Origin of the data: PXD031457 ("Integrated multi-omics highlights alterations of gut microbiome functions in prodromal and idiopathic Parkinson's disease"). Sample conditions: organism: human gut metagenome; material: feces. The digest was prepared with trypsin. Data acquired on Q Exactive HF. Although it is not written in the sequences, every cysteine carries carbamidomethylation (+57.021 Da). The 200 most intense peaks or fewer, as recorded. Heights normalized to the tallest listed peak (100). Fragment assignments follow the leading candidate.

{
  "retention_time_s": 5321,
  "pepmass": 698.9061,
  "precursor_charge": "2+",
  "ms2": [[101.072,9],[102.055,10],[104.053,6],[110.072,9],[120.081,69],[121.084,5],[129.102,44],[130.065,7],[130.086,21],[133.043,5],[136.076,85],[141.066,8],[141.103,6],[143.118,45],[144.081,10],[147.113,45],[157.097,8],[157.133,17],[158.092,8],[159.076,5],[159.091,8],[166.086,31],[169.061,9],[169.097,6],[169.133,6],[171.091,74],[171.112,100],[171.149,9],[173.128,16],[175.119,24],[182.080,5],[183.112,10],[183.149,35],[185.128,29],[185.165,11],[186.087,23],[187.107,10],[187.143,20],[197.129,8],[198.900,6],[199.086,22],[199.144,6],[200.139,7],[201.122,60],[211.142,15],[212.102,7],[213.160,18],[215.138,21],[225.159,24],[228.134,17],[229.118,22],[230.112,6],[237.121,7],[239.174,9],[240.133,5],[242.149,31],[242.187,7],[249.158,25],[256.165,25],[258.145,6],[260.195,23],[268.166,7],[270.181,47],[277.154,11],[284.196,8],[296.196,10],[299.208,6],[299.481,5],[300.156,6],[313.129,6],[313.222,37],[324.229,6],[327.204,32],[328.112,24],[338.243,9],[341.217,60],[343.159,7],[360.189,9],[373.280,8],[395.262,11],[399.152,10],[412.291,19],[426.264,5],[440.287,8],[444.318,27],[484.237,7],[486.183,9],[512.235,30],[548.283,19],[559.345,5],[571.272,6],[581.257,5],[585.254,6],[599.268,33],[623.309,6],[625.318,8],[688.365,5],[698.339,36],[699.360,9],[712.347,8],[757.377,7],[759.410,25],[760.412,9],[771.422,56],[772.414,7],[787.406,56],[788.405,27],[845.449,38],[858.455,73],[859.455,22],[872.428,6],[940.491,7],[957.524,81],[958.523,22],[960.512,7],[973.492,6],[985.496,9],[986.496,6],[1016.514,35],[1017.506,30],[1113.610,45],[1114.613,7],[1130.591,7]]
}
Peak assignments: y1 +K = 147.113; y2 +I = 260.195; y3 +L = 373.280; y4 +A = 444.318; y5 +D = 559.345; y7 +PD = 771.422; y8 +S = 858.455; y9 +V = 957.524; y11 +GV = 1113.610; b2 +VA = 171.112; b3 +L = 284.196; b4 +G = 341.217; b5 +V = 440.287; y1-H2O = 129.102; y1-NH3 = 130.086; y2-H2O = 242.187; y9-NH3 = 940.491; a2 = 143.118; a4 = 313.222; a5 = 412.291; int. ALG = 242.149; int. GVV = 256.165; int. LGV = 270.181; int. DAL = 300.156; int. PDD = 328.112; int. PDDA = 399.152; int. PDDAL = 512.235; int. PDDALI = 625.318; y7+i = 772.414; y8+i = 859.455; y9+i = 958.523; y11+i = 1114.613
Proposed sequence: VALGVVSPDDALIK
Probability correct: 99%
Alternative assignments: -
Elemental formula: C63H109N15O20; Mass error: +0.2 ppm; Bond coverage: 11 of 13; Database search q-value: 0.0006; Stretches of unproven order: V1-A2, P8-D9